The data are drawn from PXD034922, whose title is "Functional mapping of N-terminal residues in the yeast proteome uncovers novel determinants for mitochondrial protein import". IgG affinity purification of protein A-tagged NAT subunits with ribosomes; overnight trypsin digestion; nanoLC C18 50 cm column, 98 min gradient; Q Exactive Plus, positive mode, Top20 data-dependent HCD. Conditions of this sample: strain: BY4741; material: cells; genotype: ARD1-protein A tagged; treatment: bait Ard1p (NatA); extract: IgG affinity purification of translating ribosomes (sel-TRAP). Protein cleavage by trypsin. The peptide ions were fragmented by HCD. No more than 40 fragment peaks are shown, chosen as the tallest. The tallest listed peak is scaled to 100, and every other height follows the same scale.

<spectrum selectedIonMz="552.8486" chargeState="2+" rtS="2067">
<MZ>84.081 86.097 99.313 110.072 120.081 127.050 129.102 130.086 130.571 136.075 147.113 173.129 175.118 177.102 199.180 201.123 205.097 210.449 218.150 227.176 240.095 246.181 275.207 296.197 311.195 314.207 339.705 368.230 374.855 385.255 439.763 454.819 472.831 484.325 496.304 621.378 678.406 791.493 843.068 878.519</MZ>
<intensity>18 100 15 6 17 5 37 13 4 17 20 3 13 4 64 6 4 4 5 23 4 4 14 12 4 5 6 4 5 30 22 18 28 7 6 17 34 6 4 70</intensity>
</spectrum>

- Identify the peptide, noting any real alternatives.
  LISLGHVPIR (0.99)

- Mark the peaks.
  175.118 is y1 | 385.255 is y3 | 484.325 is y4 | 678.406 is y6 | 339.705 is y6(2+) | 791.493 is y7 | 878.519 is y8 | 439.763 is y8(2+) | 496.304 is y9(2+) | 227.176 is b2 | 314.207 is b3 | 621.378 is b6 | 311.195 is b6(2+) | 368.230 is y3-17 | 296.197 is b3-18 | 199.180 is a2 | 173.129 is int IS-28 | 201.123 is int IS | 86.097 is imm(L/I) | 110.072 is imm(H)

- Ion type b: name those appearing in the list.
  b2, b3 and b6.

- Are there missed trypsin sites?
  No site was missed.